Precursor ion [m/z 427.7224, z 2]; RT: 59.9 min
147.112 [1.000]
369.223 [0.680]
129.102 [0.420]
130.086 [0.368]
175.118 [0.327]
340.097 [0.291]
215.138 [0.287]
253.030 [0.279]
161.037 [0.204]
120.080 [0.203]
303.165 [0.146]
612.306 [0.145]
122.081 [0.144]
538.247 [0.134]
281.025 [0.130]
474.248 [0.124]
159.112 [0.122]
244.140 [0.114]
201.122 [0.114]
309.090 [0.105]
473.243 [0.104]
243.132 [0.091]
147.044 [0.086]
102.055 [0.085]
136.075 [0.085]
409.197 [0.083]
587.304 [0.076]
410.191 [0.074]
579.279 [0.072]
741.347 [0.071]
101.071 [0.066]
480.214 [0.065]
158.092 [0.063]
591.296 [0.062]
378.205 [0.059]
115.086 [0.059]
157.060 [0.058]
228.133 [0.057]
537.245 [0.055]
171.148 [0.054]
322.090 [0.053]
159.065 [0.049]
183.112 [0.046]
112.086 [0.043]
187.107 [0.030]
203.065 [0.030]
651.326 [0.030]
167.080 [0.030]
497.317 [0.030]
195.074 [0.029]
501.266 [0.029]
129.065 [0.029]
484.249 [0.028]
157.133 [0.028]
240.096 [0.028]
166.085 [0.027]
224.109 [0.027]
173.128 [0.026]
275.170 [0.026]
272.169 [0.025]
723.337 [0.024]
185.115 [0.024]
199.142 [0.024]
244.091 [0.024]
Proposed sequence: LEQDPPR (99%)
Modifications: none; Formula: C36H59N11O13; Precursor mass error: +1.0 ppm; Bond coverage: 6 of 6; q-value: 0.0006; Order not shown by the fragments: none
Assignments:
147.112 [1.000] [none]
369.223 [0.680] [y(3)]
129.102 [0.420] [none]
130.086 [0.368] [none]
175.118 [0.327] [y(1)]
340.097 [0.291] [none]
215.138 [0.287] [a(2)]
253.030 [0.279] [none]
161.037 [0.204] [none]
120.080 [0.203] [none]
303.165 [0.146] [none]
612.306 [0.145] [y(5)]
122.081 [0.144] [none]
538.247 [0.134] [none]
281.025 [0.130] [none]
474.248 [0.124] [none]
159.112 [0.122] [none]
244.140 [0.114] [none]
201.122 [0.114] [none]
309.090 [0.105] [none]
473.243 [0.104] [none]
243.132 [0.091] [b(2)]
147.044 [0.086] [none]
102.055 [0.085] [immonium E]
136.075 [0.085] [none]
409.197 [0.083] [none]
587.304 [0.076] [none]
410.191 [0.074] [none]
579.279 [0.072] [none]
741.347 [0.071] [y(6)]
101.071 [0.066] [immonium Q]
480.214 [0.065] [none]
158.092 [0.063] [y(1)-17]
591.296 [0.062] [none]
378.205 [0.059] [none]
115.086 [0.059] [none]
157.060 [0.058] [none]
228.133 [0.057] [none]
537.245 [0.055] [none]
171.148 [0.054] [none]
322.090 [0.053] [none]
159.065 [0.049] [none]
183.112 [0.046] [none]
112.086 [0.043] [immonium R-17]
187.107 [0.030] [none]
203.065 [0.030] [none]
651.326 [0.030] [none]
167.080 [0.030] [none]
497.317 [0.030] [none]
195.074 [0.029] [none]
501.266 [0.029] [none]
129.065 [0.029] [none]
484.249 [0.028] [y(4)]
157.133 [0.028] [none]
240.096 [0.028] [none]
166.085 [0.027] [none]
224.109 [0.027] [none]
173.128 [0.026] [none]
275.170 [0.026] [none]
272.169 [0.025] [y(2)]
723.337 [0.024] [y(6)-18]
185.115 [0.024] [none]
199.142 [0.024] [none]
244.091 [0.024] [none]

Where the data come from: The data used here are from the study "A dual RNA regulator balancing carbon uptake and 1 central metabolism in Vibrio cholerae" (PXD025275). This sample is of Vibrio cholerae O1 biovar El Tor str. N16961 origin. Experimental condition: material: cell lysate immunoprecipitate; genotype: wild type with SPA-tagged vcdP over-expression plasmid; treatment: anti-FLAG pull-down; medium: LB; time: mid-log phase. Digestion: trypsin. Spectra were acquired by HCD fragmentation; the instrument was Q Exactive Plus.